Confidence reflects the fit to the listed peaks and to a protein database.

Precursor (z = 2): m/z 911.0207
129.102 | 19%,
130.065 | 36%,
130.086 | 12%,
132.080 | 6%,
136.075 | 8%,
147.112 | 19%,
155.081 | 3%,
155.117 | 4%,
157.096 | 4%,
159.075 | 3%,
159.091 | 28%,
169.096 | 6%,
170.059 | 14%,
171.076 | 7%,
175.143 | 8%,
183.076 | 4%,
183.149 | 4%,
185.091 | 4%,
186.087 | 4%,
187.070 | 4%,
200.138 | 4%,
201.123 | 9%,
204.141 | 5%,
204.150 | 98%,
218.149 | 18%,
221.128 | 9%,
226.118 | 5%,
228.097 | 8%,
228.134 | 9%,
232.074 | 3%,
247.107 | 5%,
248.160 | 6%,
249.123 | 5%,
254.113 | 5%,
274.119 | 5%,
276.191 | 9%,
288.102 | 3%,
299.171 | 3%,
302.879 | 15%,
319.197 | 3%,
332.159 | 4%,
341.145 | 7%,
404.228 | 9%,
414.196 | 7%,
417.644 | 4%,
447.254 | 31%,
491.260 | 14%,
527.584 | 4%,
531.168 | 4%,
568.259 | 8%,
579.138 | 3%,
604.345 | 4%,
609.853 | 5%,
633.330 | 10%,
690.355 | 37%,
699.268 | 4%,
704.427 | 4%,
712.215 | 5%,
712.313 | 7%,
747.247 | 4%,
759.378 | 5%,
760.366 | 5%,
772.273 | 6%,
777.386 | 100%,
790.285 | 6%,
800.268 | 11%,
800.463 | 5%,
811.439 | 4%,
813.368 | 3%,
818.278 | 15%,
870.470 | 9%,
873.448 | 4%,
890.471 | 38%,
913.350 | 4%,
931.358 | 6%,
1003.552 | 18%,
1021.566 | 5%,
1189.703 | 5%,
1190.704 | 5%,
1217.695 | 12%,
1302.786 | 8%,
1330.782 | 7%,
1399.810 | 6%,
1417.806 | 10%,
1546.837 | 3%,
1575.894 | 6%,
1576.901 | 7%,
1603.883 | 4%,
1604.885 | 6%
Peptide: INADIAGRPLPVISWAK, confident, 99%
Formula: C84H137N23O22
Intensity explained: 31%
Backbone bonds with an ion: 10 of 16
Protein match: Titin (Ttn, A2ASS6)
Residues: 27598-27614
Species: Mus musculus
Observed mass: 1820.027 Da
Order taken from the database: I1-N2, I5-R8, P9-L10, P11-V12
Explained peaks: 147.112 = y1, 218.149 = y2, 404.228 = y3, 491.260 = y4, 604.345 = y5, 800.463 = y7, 704.427 = y13²⁺, 228.134 = b2, 299.171 = b3, 414.196 = b4, 811.439 = b8, 1021.566 = b10, 1217.695 = b12, 1330.782 = b13, 1417.806 = b14, 1603.883 = b15, 129.102 = y1-H2O, 130.086 = y1-NH3, 201.123 = y2-NH3, 1575.894 = y15-H2O, 890.471 = b9-H2O, 1399.810 = b14-H2O, 200.138 = a2, 1189.703 = a12, 1302.786 = a13, 159.091 = Imm-W, 1190.704 = a12+i, 1576.901 = y15-H2O+i, 1604.885 = b15+i

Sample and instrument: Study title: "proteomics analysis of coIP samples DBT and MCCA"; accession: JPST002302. Species: Mus musculus. Experimental condition: genotype: wild type; treatment: anti-DBT antibody pull-down. Proteins were subjected to digestion with trypsin. Note that the data were acquired on Q Exactive with HCD fragmentation.